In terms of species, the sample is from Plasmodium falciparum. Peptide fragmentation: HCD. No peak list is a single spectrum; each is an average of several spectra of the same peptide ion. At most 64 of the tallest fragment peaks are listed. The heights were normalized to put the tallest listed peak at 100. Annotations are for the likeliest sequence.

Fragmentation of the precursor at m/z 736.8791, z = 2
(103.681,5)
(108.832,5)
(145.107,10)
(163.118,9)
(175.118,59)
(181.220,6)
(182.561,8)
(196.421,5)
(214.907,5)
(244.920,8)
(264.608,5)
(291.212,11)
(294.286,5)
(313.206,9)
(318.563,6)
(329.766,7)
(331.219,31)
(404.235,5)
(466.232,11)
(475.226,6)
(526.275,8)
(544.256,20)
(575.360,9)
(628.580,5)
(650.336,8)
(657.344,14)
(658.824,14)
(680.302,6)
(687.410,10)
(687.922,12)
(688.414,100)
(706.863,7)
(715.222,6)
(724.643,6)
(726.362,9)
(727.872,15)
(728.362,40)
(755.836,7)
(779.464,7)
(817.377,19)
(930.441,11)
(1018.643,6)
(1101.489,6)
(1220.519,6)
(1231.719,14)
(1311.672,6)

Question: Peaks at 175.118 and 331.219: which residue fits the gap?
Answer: The difference is 156.101, which corresponds to arginine (R), residue mass 156.101.

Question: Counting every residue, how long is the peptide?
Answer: Its length is 11 residues.

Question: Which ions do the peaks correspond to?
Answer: 175.118 y1; 331.219 y2; 544.256 b4; 657.344 b5; 817.377 b6; 930.441 b7; 313.206 y2-18; 526.275 y4-17; 727.872 p-18^2; 728.362 p-17^2; 145.107 whole tag

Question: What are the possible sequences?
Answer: [+144.1021]-GNNNIC[+57.0215]IPDRR - near certain, 99%

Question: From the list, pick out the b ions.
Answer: b4, b5, b6 and b7.

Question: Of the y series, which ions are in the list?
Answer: y1 and y2.

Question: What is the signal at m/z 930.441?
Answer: Peak m/z 930.441 -> b7: the first 7 residues (GNNNICI), charge 1+.